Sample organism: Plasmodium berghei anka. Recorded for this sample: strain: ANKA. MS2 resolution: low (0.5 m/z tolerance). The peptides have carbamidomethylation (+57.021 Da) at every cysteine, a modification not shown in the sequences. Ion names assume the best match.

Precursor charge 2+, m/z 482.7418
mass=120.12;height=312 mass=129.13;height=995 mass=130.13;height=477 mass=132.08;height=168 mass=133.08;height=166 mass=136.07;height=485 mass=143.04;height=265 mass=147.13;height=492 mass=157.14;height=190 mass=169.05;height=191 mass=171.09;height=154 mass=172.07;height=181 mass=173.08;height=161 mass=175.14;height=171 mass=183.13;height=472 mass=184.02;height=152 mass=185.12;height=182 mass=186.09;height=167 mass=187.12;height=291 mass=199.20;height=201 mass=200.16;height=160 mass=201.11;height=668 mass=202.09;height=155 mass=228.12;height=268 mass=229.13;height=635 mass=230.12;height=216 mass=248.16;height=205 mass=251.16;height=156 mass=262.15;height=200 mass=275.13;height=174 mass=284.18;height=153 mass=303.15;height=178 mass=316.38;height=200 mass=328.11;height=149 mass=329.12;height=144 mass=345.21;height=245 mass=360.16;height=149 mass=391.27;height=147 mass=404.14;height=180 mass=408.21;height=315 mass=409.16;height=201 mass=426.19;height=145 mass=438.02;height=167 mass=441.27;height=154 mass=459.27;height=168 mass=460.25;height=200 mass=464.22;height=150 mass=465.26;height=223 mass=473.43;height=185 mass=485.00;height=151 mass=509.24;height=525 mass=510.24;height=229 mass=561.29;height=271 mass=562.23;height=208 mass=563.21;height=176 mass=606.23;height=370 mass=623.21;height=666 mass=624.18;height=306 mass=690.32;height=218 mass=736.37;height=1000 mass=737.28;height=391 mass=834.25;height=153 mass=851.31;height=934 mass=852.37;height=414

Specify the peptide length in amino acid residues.
8 amino acid residues.

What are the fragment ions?
129.13 [y1-H2O] | 147.13 [y1] | 201.11 [a2] | 229.13 [b2] | 248.16 [y2] | 408.21 [y3] | 426.19 [y7++] | 509.24 [y4] | 510.24 [y4 iso1] | 623.21 [y5] | 624.18 [y5 iso1] | 736.37 [y6] | 737.28 [y6 iso1] | 851.31 [y7] | 852.37 [y7 iso1]

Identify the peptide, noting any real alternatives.
LDLNTCTK, probability 99%

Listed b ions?
b2.

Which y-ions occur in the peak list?
y1, y2, y3, y4, y5, y6 and y7.